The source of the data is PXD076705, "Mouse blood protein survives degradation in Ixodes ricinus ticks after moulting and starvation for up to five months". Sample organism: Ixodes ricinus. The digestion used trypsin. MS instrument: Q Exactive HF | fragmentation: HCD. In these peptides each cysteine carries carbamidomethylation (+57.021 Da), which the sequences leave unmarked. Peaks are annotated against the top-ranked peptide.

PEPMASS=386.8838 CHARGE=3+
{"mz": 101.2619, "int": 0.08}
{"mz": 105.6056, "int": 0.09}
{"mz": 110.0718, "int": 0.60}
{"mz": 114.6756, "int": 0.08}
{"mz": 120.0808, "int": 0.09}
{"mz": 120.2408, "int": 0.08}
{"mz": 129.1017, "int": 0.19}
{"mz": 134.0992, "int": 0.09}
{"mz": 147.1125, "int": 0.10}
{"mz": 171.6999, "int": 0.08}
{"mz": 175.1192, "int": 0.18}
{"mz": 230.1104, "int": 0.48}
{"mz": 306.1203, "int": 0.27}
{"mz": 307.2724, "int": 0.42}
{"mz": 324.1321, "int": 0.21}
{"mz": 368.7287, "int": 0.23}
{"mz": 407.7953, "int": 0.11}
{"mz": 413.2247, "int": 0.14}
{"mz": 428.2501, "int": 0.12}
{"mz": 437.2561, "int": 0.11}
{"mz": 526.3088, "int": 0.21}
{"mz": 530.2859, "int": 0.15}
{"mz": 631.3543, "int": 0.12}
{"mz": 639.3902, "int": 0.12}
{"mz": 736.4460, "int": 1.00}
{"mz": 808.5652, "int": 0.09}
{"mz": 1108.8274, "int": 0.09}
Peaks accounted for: 175.1192: y1; 413.2247: y3; 526.3088: y4; 639.3902: y5; 736.4460: y6; 368.7287: y6(2+); 437.2561: y7(2+); 530.2859: y9(2+); 428.2501: y7-H2O(2+); 129.1017: a2; 306.1203: int(GEH-H2O); 324.1321: int(GEH); 110.0718: imm. H
Best hit: VGEHPILHTR (0.99)
Monoisotopic mass: 1157.6305 Da | Precursor mass error: -0.8 ppm | Intensity explained: 64% | Bonds covered: 7 of 9 | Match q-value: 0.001 | Measured neutral mass: 1157.630 Da | Residues the ladder does not order: G2-E3, H8-T9